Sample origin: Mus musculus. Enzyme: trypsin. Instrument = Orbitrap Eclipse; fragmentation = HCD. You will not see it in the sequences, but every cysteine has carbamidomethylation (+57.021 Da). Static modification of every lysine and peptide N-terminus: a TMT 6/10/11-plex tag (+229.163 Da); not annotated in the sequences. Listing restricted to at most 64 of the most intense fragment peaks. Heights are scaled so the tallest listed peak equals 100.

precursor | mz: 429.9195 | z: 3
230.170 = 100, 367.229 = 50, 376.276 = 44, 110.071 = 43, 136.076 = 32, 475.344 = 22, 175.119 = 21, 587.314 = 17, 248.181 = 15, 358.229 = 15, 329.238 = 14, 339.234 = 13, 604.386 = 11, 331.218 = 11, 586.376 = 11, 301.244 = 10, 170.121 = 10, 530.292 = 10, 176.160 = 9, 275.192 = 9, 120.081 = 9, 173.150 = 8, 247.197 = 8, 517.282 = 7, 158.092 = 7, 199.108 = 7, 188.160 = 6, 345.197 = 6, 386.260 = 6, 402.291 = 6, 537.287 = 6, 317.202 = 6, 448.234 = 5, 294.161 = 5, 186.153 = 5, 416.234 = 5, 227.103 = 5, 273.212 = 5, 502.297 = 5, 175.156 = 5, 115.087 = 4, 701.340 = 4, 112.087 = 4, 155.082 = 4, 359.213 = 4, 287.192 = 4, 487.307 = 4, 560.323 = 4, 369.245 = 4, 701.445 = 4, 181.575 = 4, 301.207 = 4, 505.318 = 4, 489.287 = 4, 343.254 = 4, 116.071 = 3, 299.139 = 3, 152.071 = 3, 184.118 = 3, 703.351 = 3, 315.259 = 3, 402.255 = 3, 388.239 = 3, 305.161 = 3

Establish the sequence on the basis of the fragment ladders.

From precursor m/z 429.9195 and charge 3+, the neutral mass comes to 1286.737 Da.

y series (read from the C-terminus; start 19.018, water plus a proton):
y1 376.276: +357.258 = K(+229.16)
y2 475.344: +99.068 = V
y3 604.386: +129.042 = E
y4 701.445: +97.059 = P
Taking the last y ion from MH+ leaves 586.30 = a stretch that the mass alone does not identify

b series, read from the N-terminus, beginning at a proton (1.007):
b1 367.229: +366.222 = H with the terminal +229.16
b2 530.292: +163.063 = Y
b3 587.314: +57.022 = G

The match is the peptide HYGPEVK. Its calculated mass is 1286.739 Da.

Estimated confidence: very high, 99%
Peak identities:
376.276: y1
475.344: y2
604.386: y3
701.445: y4
367.229: b1
184.118: b1++
530.292: b2
587.314: b3
294.161: b3++
586.376: y3-H2O
339.234: a1
502.297: a2
110.071: imm. H
136.076: imm. Y
230.170: whole tag